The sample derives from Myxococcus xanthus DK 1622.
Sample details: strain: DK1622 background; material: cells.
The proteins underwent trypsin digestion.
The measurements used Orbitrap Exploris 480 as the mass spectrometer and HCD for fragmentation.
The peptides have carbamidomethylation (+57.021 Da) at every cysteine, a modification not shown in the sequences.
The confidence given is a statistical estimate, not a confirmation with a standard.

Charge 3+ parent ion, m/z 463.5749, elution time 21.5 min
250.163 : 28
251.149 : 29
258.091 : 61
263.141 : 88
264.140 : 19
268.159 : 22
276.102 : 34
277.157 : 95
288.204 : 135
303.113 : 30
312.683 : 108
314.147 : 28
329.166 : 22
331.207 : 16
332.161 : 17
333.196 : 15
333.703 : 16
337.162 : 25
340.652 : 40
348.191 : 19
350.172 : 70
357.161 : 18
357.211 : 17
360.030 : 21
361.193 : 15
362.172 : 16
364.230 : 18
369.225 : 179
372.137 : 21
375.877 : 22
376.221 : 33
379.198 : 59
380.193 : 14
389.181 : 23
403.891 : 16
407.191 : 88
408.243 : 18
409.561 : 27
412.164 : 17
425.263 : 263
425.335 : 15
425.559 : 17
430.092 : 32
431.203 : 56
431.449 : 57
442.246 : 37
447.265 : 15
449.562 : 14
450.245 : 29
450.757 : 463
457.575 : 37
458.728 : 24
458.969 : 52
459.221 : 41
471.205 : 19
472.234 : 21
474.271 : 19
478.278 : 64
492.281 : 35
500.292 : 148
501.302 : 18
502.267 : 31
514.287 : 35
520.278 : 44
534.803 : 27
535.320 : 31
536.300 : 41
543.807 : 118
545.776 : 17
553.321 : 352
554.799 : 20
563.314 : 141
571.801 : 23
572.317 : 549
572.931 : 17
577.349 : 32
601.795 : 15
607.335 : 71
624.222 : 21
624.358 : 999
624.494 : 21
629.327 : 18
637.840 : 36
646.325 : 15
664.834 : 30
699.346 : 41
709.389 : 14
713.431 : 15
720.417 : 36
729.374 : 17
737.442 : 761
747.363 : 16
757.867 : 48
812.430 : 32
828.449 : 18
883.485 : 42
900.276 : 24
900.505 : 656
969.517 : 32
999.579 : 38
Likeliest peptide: GGMGSVYLAQHLR
Match probability: 0.99
Modifications: none
Molecular formula: C60H97N19O17S
Calculated monoisotopic mass: 1387.7031 Da
Precursor error: -0.1 ppm
Intensity explained: 79%
Bonds covered: 10 of 12
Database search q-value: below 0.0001
Measured neutral mass: 1387.703 Da
Identified fragments: 251.149 -> HL internal | 258.091 -> MGS-H2O internal | 263.141 -> VY internal | 276.102 -> MGS internal | 277.157 -> YL internal | 288.204 -> y2 | 303.113 -> b4 | 312.683 -> y5++ | 332.161 -> SVY-H2O internal | 337.162 -> AQH internal | 348.191 -> YLA internal | 350.172 -> SVY internal | 369.225 -> y6++ | 372.137 -> b5-H2O | 376.221 -> VYL internal | 407.191 -> GSVY internal | 425.263 -> y3 | 425.559 -> y11+++ | 442.246 -> y7-NH3++ | 450.245 -> LAQH internal | 450.757 -> y7++ | 457.575 -> prec-H2O+++ | 471.205 -> b6-H2O | 500.292 -> y8++ | 534.803 -> y9-H2O++ | 536.300 -> y4-NH3 | 543.807 -> y9++ | 553.321 -> y4 | 563.314 -> y10-H2O++ | 572.317 -> y10++ | 607.335 -> y5-NH3 | 624.358 -> y5 | 629.327 -> y11-NH3++ | 637.840 -> y11++ | 720.417 -> y6-NH3 | 737.442 -> y6 | 883.485 -> y7-NH3 | 900.505 -> y7 | 999.579 -> y8